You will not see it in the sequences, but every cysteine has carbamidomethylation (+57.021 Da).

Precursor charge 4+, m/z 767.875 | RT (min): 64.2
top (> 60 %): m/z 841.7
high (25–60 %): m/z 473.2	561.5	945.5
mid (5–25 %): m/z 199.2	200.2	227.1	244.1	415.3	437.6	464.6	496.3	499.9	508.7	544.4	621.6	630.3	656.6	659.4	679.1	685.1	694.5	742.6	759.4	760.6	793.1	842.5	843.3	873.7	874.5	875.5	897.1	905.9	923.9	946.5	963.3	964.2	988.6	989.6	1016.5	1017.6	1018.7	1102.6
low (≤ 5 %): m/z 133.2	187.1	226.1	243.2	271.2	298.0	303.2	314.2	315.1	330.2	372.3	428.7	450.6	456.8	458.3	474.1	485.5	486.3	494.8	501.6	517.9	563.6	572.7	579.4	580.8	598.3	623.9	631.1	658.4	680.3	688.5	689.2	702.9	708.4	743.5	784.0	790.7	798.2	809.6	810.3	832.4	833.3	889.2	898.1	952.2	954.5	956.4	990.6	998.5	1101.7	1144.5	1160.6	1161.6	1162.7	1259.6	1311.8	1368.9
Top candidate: ATERDDADAAQDQPTDGPLLDLTDAAVKR
Assignment confidence: confident, 99%
PTMs: none
Theoretical neutral mass: 3067.4694 Da
Explained intensity: 56%
Bonds covered: 18 of 28
Observed mass: 3067.471 Da
Residues the ladder does not order: A1-R4, T15-D16, P18-L19, T23-D24, A25-V27, K28-R29
Annotated peaks: 303.2: y2; 437.6: y8^2+ or b8^2+; 458.3: b4; 473.2: b9^2+ or y4; 508.7: b10^2+; 544.4: y5; 561.5: y16^3+; 656.6: y12^2+; 685.1: y13^2+ or y19^3+; 688.5: b6; 742.6: y14^2+ or y7-H2O; 759.4: b7; 760.6: y7; 793.1: y15^2+; 841.7: y16^2+; 873.7: y8; 874.5: b8; 875.5: b8 M+1; 945.5: b9; 946.5: b9 M+1; 963.3: y18^2+; 988.6: y9; 998.5: b10-H2O; 1016.5: b10; 1017.6: b10 M+1; 1101.7: y10; 1259.6: b12; 1311.8: y12; 1368.9: y13

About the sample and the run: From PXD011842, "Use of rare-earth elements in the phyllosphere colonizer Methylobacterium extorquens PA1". Species sampled: Methylorubrum extorquens PA1. For digestion, trypsin was used. Acquisition details: instrument Orbitrap Fusion, fragmentation HCD. The fragment scans are low resolution (about ±0.5 m/z).